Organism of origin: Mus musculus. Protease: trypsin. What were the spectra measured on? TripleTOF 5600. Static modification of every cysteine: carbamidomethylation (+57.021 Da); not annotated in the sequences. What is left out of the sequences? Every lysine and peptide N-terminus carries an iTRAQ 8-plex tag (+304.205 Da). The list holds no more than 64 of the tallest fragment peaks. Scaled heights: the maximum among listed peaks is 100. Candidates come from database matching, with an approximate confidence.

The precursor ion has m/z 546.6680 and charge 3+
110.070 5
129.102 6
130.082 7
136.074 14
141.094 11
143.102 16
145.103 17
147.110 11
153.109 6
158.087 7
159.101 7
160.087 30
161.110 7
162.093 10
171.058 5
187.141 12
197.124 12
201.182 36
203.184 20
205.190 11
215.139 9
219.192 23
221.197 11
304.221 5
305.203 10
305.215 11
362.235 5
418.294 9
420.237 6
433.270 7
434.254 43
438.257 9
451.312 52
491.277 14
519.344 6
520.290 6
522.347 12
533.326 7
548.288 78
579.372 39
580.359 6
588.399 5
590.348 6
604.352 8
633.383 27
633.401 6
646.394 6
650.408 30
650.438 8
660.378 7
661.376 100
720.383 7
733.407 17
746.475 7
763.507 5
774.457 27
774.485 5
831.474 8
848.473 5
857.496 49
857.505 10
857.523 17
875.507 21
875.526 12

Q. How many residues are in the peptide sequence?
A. It has 11 residues.

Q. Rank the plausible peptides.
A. EGGLLTLAGAK
Assignment confidence: 0.99
Other possibilities: nothing close

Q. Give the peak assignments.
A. 661.376 (b4) | 548.288 (b3) | 451.312 (y1) | 434.254 (b1) | 579.372 (y3) | 650.408 (y4) | 633.383 (y4-17) | 774.457 (b5) | 875.507 (b6) | 491.277 (b2) | 522.347 (y2) | 857.505 (b6-18) | 746.475 (y5-17) | 520.290 (a3) | 763.507 (y5)